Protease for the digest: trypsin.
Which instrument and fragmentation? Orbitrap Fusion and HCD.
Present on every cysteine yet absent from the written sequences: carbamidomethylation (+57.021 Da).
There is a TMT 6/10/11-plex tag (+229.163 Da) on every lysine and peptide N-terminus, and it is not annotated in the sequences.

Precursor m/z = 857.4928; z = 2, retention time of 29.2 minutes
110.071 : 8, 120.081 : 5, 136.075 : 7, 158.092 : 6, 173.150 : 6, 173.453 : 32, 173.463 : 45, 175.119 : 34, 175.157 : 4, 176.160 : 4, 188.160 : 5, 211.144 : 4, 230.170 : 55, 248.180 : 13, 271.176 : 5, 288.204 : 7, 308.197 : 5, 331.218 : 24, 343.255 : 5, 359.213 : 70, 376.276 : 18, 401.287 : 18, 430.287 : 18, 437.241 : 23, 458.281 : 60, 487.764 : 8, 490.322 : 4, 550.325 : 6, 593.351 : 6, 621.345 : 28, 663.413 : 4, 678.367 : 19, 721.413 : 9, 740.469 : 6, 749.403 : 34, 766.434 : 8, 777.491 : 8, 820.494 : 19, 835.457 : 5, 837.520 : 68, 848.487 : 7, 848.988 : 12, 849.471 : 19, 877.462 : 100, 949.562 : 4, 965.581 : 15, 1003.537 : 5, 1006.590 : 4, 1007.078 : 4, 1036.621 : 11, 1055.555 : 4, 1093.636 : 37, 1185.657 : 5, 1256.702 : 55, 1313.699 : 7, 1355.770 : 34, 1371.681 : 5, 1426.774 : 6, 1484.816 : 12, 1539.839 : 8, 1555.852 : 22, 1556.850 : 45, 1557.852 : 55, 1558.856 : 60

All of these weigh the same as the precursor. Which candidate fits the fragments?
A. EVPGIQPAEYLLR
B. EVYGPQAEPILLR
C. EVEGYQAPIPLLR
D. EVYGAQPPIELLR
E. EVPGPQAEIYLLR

Option D. Count the b and y ions that match: 10 for A, 15 for B, 10 for C, 18 for D and 10 for E.

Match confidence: secure
Marked peaks:
136.075 → immonium Y
158.092 → y(1)-NH3
175.119 → y(1)
211.144 → internal PI
230.170 → whole tag
271.176 → y(2)-NH3
288.204 → y(2)
308.197 → internal PPI
331.218 → a(1)
359.213 → b(1)
401.287 → y(3)
430.287 → a(2)
437.241 → internal PPIE
458.281 → b(2)
550.325 → internal PPIEL
593.351 → a(3)
621.345 → b(3)
678.367 → b(4)
721.413 → a(5)
740.469 → y(6)
749.403 → b(5)
820.494 → y(7)-NH3
837.520 → y(7)
848.487 → prec-H2O²⁺
848.988 → prec-H2O²⁺ 13C
849.471 → a(6)
877.462 → b(6)
965.581 → y(8)
1036.621 → y(9)
1093.636 → y(10)
1256.702 → y(11)
1313.699 → b(10)
1355.770 → y(12)
1426.774 → b(11)